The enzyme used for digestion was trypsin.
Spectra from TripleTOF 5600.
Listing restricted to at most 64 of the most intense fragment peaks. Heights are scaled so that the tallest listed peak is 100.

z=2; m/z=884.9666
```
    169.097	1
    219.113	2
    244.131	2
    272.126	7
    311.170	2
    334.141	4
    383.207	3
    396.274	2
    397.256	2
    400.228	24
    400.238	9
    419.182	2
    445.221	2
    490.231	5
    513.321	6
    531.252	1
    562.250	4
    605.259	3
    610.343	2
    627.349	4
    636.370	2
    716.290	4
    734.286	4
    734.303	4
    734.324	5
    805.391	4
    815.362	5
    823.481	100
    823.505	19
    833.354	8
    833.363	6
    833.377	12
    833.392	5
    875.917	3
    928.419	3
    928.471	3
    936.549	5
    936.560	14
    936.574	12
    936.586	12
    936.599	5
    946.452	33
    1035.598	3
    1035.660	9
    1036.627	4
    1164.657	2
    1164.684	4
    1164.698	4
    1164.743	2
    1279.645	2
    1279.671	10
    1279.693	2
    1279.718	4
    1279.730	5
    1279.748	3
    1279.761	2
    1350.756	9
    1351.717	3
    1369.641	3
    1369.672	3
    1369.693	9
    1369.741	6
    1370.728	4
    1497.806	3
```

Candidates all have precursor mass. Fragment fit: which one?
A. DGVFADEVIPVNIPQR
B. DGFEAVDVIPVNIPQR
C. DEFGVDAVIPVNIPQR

Option A, DGVFADEVIPVNIPQR. Number of matched b and y ions: 16 for A, 9 for B and 9 for C.

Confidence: 0.99
Annotated peaks: 400.228 y3, 513.321 y4, 627.349 y5, 823.481 y7, 936.560 y8, 1164.684 y10, 1279.693 y11, 1350.756 y12, 1497.806 y13, 272.126 b3, 490.231 b5, 605.259 b6, 734.303 b7, 833.363 b8, 946.452 b9, 1369.693 b13, 383.207 y3-NH3, 716.290 b7-H2O, 815.362 b8-H2O, 244.131 a3, 219.113 int(FA), 311.170 int(PVN), 334.141 int(FAD)